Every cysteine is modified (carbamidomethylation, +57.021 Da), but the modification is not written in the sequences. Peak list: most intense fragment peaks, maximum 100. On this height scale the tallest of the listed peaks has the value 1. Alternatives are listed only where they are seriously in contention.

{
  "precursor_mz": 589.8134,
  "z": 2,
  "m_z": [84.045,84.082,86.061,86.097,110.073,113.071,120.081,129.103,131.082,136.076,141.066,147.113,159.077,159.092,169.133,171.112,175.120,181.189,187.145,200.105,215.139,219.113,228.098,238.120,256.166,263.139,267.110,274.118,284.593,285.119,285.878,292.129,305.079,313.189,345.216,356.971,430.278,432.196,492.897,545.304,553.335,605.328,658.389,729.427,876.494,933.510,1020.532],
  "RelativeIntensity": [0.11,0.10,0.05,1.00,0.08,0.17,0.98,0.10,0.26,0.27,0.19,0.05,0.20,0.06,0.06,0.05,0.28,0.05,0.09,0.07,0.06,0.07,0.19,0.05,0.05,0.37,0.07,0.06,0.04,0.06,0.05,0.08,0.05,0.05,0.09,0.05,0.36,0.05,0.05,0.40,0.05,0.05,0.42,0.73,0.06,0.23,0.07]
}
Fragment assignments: y1 175.12, y4 430.28, y5 545.30, y6 658.39, y7 729.43, y8 876.49, y9 933.51, b2 159.08, b2-H2O 141.07, b3-H2O 228.10, b4-H2O 285.12, a2 131.08, FA internal 219.11, ALA internal 256.17, SGF-H2O internal 274.12, SGF internal 292.13, imm. L/I 86.10, imm. F 120.08
Best hit: GTSGFALDALAR (firm, 99%)
Modified residues: none
Formula: C51H83N15O17
Monoisotopic mass: 1177.6091 Da
Precursor mass error: +2.6 ppm
Matched intensity: 70%
Backbone bonds with an ion: 8 of 11
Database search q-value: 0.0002

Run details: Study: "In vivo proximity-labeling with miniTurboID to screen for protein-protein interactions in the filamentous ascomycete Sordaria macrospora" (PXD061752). Organism of origin: Sordaria macrospora. Sample details: material: mycelium, biotin affinity-enriched proteins; medium: Biomalt maize medium. Proteins were subjected to digestion with trypsin. The peptides were measured on Q Exactive HF. Fragments with a clear isotope pattern were recalculated as singly charged ions.